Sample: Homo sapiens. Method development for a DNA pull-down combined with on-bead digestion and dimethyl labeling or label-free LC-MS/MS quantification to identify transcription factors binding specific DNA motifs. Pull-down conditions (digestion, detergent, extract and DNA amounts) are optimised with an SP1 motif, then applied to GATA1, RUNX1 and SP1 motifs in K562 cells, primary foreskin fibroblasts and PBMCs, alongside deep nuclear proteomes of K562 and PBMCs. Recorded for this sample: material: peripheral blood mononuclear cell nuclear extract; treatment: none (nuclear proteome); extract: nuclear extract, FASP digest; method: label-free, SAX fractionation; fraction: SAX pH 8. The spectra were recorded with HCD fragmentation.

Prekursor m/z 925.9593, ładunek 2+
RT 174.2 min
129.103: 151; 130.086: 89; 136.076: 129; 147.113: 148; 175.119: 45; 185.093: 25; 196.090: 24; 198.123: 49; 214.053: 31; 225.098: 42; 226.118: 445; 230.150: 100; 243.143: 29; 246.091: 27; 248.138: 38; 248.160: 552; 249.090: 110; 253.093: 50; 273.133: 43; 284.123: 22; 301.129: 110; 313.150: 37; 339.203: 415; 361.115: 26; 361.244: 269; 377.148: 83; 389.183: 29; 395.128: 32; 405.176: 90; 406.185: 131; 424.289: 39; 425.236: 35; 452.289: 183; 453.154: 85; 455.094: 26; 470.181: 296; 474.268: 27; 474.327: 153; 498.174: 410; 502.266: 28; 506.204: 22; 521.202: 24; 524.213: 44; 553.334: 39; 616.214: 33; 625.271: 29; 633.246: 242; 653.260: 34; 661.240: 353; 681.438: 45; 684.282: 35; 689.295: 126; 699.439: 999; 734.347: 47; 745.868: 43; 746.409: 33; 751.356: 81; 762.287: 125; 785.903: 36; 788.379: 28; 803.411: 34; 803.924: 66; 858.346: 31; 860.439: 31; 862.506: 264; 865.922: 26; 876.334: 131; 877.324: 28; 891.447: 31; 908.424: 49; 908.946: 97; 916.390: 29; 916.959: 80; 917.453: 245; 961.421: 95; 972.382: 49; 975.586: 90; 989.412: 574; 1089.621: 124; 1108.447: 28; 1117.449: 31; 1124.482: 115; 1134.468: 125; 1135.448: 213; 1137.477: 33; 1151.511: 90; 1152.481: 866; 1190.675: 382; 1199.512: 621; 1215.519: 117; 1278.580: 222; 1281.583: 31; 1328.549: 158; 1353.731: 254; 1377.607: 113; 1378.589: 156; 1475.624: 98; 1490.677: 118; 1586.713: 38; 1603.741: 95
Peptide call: MNDHYTNLYPQLITK [99%]
Chemical formula: C83H127N21O25S
Bond coverage: 14 of 14
Measured neutral mass: 1849.904 Da
Peak assignments: y6 at 699.439 | b9 at 1152.481 | b8 at 989.412 | y2 at 248.160 | int(PQ) at 226.118 | int(PQL) at 339.203 | b4 at 498.174 | y10 at 1190.675 | b5 at 661.240 | a4 at 470.181 | y3 at 361.244 | y7 at 862.506 | y11 at 1353.731 | precursor-NH3++ at 917.453 | a5 at 633.246 | b9-NH3 at 1135.448 | int(PQLI) at 452.289 | y4 at 474.327 | y1-H2O at 129.103 | y1 at 147.113 | b7 at 876.334 | immonium Y at 136.076 | b11++ at 689.295 | b6 at 762.287 | b9-H2O at 1134.468 | y9 at 1089.621 | b12 at 1490.677 | a9 at 1124.482 | b11 at 1377.607 | int(HY) at 301.129 | y2-H2O at 230.150 | a8 at 961.421 | b13 at 1603.741 | y8 at 975.586 | y1-NH3 at 130.086 | precursor-H2O++ at 916.959 | int(DH) at 253.093 | int(PQ-CO) at 198.123 | b8-NH3 at 972.382 | y6-H2O at 681.438 | int(HY-CO) at 273.133 | int(DH-CO) at 225.098 | int(PQLIT) at 553.334 | b13-NH3 at 1586.713 | y13++ at 803.411 | y14++ at 860.439 | int(YPQ) at 389.183 | b10++ at 625.271 | int(LYPQ) at 502.266 | b2 at 246.091 | b3 at 361.115